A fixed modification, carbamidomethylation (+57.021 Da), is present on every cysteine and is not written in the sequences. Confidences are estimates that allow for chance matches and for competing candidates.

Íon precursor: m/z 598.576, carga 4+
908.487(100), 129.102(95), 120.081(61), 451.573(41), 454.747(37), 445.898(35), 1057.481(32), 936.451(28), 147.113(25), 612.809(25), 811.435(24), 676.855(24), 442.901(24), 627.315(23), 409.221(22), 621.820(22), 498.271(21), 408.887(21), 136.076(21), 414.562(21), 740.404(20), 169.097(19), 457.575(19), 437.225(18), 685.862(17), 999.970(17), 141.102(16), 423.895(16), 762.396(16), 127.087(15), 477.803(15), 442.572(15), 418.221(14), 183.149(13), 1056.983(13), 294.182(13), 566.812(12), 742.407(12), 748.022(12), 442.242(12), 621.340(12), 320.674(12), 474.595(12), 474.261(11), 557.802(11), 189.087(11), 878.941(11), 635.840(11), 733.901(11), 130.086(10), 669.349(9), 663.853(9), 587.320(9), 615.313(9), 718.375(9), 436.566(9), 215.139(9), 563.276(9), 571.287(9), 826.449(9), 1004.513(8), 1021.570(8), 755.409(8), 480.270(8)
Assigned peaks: 120.081 imm(F); 129.102 y1-H2O; 130.086 y1-NH3; 141.102 int PA-CO; 147.113 y1; 169.097 int PA; 215.139 int TI; 294.182 y2; 320.674 b6-NH3^2; 423.895 b11^3; 454.747 y8^2; 457.575 b12^3; 498.271 y4; 557.802 b10-H2O^2; 566.812 b10^2; 615.313 int PAIEGF; 621.340 y11-H2O^2; 627.315 y5; 676.855 b12-H2O^2; 685.862 b12^2; 740.404 y6; 742.407 b13^2; 811.435 y7; 826.449 b15^2; 908.487 y8; 1021.570 y9
Top hit: KVSRADFINTHTIPAIEGFFK
P(correct): 99%
Alternatives: none found
Modified residues: none
Cleavages seen: 10 of 20
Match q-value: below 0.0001
Source protein: Serine/threonine-protein kinase TOR (LOC113507623, A0A7E5WZH8)
Residues: 1760-1780
Taxon: Trichoplusia ni
Stretches of unproven order: K1-T10, G18-F19

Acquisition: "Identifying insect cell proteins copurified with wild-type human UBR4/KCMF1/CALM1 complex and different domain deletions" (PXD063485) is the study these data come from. The sample was taken from Trichoplusia ni. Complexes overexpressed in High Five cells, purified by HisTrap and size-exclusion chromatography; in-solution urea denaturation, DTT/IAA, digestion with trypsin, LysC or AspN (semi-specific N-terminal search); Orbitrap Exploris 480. Sample conditions: strain: High Five cells; material: purified recombinant human UBR4/KCMF1/CALM1 complex with copurified insect proteins; extract: HisTrap affinity and size-exclusion purification. The proteins underwent trypsin digestion. Fragmentation by HCD; spectra measured on Orbitrap Exploris 480.